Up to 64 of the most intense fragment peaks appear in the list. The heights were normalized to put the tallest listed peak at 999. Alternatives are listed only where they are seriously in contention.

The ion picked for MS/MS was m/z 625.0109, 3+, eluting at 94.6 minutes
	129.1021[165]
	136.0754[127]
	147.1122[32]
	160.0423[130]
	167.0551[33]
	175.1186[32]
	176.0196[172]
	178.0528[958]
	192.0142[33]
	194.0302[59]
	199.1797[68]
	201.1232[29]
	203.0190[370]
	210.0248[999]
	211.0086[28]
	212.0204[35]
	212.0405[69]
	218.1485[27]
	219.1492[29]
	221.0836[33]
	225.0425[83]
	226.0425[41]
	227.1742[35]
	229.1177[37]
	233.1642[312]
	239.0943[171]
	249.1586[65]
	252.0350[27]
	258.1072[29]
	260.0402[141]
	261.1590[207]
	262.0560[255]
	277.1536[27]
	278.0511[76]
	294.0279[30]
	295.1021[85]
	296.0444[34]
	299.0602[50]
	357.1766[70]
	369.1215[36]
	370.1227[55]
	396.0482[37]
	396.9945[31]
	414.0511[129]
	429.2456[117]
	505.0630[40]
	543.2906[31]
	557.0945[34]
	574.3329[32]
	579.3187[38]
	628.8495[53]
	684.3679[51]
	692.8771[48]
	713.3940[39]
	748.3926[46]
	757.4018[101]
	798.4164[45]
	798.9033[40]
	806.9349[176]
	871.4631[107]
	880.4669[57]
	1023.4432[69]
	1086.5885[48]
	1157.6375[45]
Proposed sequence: LFVEQVASKGTGLNPNAK (99%)
Elemental formula: C83H137N23O26
Calculated monoisotopic mass: 1872.0105 Da
Matched intensity: 28%
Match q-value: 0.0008
Source protein: La-related protein 4 (LARP4, Q71RC2)
Residues: 3-20
Taxon: Homo sapiens
Termini: one end was not made by the enzyme
Peak identities: 129.1021 y1-H2O, 147.1122 y1, 201.1232 y2-NH3, 218.1485 y2, 233.1642 a2, 261.1590 b2, 357.1766 int VEQ, 429.2456 y4, 543.2906 y5, 579.3187 y12++, 628.8495 y13++, 684.3679 y14-NH3++, 692.8771 y14++, 713.3940 y7, 748.3926 y15-H2O++, 757.4018 y15++, 798.4164 y16-NH3++, 806.9349 y16++, 871.4631 y9, 880.4669 y17++, 1086.5885 y11, 1157.6375 y12

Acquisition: The study's record names Homo sapiens and Mus musculus. Cleavage enzyme: trypsin. Spectrometer: Q Exactive.